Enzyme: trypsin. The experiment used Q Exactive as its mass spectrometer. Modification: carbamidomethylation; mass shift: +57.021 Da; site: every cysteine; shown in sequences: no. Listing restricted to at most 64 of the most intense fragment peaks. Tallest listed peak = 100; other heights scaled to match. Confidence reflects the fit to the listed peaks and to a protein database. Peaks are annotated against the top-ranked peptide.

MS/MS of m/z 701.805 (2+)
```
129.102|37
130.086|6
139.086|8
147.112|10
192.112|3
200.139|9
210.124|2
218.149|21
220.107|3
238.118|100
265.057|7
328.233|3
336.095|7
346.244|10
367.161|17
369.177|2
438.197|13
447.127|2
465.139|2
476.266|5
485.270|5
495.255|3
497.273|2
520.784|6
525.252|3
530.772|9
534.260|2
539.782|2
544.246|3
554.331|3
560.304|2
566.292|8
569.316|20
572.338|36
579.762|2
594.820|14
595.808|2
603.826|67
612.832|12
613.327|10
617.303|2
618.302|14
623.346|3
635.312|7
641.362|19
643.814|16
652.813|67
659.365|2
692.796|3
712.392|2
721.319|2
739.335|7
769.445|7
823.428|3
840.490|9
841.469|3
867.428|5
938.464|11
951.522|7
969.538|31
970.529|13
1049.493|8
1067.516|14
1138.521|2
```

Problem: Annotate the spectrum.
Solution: 147.11 [y1] | 218.15 [y2] | 346.24 [y3] | 572.34 [y5] | 739.34 [y6] | 867.43 [y7] | 938.46 [y8] | 1067.52 [y9] | 534.26 [y9(2+)] | 618.30 [y11(2+)] | 265.06 [b2] | 336.10 [b3] | 465.14 [b4] | 129.10 [y1-18] | 130.09 [y1-17] | 200.14 [y2-18] | 328.23 [y3-18] | 554.33 [y5-18] | 641.36 [y6-98] | 721.32 [y6-18] | 769.45 [y7-98] | 840.49 [y8-98] | 969.54 [y9-98] | 1049.49 [y9-18] | 485.27 [y9-98(2+)] | 525.25 [y9-18(2+)] | 520.78 [y10-98(2+)] | 569.32 [y11-98(2+)] | 238.12 [b3-98] | 367.16 [b4-98] | 447.13 [b4-18] | 438.20 [b5-98] | 566.29 [b6-98] | 544.25 [b10-98(2+)] | 579.76 [b11-98(2+)] | 652.81 [prec-98(2+)] | 692.80 [prec-18(2+)] | 369.18 [int PAEA] | 497.27 [int PAEAK]

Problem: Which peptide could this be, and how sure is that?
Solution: S[+79.9663]PAEAKS[+79.9663]PEKAK, 99%

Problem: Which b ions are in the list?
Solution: b2, b3 and b4.

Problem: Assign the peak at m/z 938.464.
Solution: The ion observed at m/z 938.464 is y8. It represents the last 8 residues (AKSPEKAK), charge 1+.

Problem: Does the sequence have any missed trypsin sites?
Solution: Missed cleavages: 2; C-terminal to K6 and K10.

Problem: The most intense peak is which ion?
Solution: Peak at m/z 238.118, assigned b3-98: the first 3 residues (SPA), charge 1+ after loss of phosphoric acid.